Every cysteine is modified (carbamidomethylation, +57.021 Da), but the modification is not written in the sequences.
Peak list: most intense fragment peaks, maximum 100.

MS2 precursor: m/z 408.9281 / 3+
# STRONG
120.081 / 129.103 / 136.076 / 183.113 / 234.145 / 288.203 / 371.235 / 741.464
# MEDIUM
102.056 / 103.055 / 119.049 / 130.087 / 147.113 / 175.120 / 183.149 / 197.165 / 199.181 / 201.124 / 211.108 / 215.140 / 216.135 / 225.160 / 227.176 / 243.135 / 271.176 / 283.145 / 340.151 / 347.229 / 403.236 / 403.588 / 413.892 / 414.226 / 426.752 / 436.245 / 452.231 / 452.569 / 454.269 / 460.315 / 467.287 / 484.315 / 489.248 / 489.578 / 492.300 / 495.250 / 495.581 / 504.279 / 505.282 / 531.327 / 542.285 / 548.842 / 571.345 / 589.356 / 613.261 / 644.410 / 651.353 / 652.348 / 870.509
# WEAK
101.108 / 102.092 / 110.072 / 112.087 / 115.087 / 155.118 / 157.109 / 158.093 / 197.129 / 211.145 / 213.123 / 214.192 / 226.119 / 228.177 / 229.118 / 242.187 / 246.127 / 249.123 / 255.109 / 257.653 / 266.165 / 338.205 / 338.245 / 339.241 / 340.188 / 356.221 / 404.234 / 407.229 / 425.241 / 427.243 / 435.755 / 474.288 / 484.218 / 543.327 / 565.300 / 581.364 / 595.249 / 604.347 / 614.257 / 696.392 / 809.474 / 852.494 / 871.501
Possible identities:
  KILEPLKDLR - 99%
Mods: none; Molecular formula: C56H101N15O15; Theoretical neutral mass: 1223.7602 Da; Precursor mass error: +1.9 ppm; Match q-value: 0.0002; Residues the ladder does not order: K7-D8
Fragment annotation: a1 (101.108), E immonium (102.056), R-17 immonium (112.087), y1-18 (157.109), y1-17 (158.093), y1 (175.120), a2 (214.192), b2-17 (225.160), b4-17(2+) (234.145), b2 (242.187), y4-17(2+) (257.653), y4(2+) (266.165), y2-17 (271.176), y2 (288.203), b3-17 (338.245), internal PLK (339.241), internal LEP (340.188), internal ILE (356.221), y6(2+) (371.235), y7-18(2+) (426.752), y7-17(2+) (427.243), y7(2+) (435.755), internal PLKD (454.269), b4-17 (467.287), b4 (484.315), y8(2+) (492.300), y4 (531.327), y9(2+) (548.842), b5 (581.364), y5 (644.410), y6 (741.464), y7-18 (852.494), y7 (870.509)

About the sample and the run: Sample from Plasmodium falciparum 3D7. The study characterizes histone post-translational modifications in Plasmodium falciparum gametocytes across development. Histones were extracted from early (day 4, stage II), middle (day 8, stage III-IV) and late (day 12, stage V) gametocytes and analysed by mass spectrometry. Sample conditions: strain: 3D7; material: gametocytes; extract: acid-extracted histones, in-gel digest. The proteins had been digested by trypsin. Mass spectrometer used: Q Exactive Plus.